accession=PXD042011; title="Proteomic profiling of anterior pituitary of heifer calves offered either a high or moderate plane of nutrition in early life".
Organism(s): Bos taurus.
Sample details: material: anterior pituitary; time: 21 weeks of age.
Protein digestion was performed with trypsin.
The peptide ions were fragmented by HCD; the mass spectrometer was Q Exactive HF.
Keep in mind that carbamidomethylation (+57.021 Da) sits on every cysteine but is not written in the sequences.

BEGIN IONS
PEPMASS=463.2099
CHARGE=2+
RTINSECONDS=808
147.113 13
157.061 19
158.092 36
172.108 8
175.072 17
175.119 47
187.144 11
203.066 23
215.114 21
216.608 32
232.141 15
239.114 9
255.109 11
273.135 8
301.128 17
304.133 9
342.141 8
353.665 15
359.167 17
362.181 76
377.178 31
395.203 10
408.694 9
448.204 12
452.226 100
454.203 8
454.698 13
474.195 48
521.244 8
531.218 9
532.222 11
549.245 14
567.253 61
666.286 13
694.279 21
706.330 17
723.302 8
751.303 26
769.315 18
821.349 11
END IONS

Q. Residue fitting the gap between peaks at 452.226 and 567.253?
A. The gap is 115.027, which matches aspartate (D), residue mass 115.027.

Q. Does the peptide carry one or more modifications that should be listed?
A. No reportable modification.

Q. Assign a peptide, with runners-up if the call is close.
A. {"SDRDGYGR": "very high, 99%"}

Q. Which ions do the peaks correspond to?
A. 158.09 y1-NH3, 175.07 a2, 175.12 y1, 203.07 b2, 215.11 y2-NH3, 232.14 y2, 342.14 b3-NH3, 353.67 y6-NH3++, 359.17 b3, 362.18 y6++, 395.20 y3, 452.23 y4, 454.20 prec-H2O++, 454.70 prec-NH3++, 474.20 b4, 531.22 b5, 549.25 y5-H2O, 567.25 y5, 666.29 a6, 694.28 b6, 706.33 y6-NH3, 723.30 a7, 751.30 b7, 821.35 y7-NH3

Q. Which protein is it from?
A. RNA binding motif protein X-linked (RBMX, D3JUI8), residues 261 to 268.

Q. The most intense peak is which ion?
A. Ion: y4. m/z: 452.226. Corresponds to the last 4 residues (GYGR), charge 1+.

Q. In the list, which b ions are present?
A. b2, b3, b4, b5, b6 and b7.

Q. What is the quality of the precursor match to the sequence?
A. theoretical_mz=463.2098; error=+0.3 ppm.